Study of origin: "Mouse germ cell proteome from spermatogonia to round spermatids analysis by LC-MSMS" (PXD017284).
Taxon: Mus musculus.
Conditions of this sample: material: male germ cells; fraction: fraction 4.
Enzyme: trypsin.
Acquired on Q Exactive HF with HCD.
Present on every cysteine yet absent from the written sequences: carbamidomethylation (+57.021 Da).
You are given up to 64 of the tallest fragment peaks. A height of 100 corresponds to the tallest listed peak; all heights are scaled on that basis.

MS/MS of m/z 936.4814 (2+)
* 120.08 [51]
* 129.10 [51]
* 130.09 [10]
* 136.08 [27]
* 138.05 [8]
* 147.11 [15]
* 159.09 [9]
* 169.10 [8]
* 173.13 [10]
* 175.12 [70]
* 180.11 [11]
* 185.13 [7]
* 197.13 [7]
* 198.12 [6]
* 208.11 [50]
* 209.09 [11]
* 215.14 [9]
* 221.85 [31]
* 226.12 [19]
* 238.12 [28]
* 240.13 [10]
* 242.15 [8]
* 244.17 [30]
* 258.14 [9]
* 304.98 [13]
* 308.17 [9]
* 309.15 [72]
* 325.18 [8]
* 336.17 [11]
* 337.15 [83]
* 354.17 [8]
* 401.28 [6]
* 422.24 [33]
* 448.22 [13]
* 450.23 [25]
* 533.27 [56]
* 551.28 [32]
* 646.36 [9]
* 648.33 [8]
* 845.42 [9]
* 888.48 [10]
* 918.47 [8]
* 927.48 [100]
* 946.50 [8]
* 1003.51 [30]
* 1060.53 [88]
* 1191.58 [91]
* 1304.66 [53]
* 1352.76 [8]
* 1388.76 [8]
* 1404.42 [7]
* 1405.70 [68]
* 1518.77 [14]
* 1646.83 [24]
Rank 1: QPGAITLMGGGIQSLSADR, firm
Precursor mass error: -4.7 ppm; Matched intensity: 60%; Backbone bonds with an ion: 11 of 18; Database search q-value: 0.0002; Protein match: ADP-ribosylation factor-binding protein GGA2 (Gga2, Q6P5E6); Protein positions: 389-407; Species: Mus musculus; Measured neutral mass: 1870.948 Da
Fragment annotation: 175.12 is y1; 185.13 is int. AI; 197.13 is int. IT-H2O; 198.12 is a2; 208.11 is b2-H2O; 209.09 is b2-NH3; 215.14 is int. IT; 226.12 is b2; 242.15 is int. IQ; 336.17 is b4-H2O; 337.15 is b4-NH3; 354.17 is b4; 448.22 is y4; 450.23 is b5-NH3; 551.28 is b6-NH3; 648.33 is y6; 927.48 is parent-H2O^2+; 946.50 is y9; 1003.51 is y10; 1060.53 is y11; 1191.58 is y12; 1304.66 is y13; 1405.70 is y14; 1518.77 is y15; 1646.83 is y17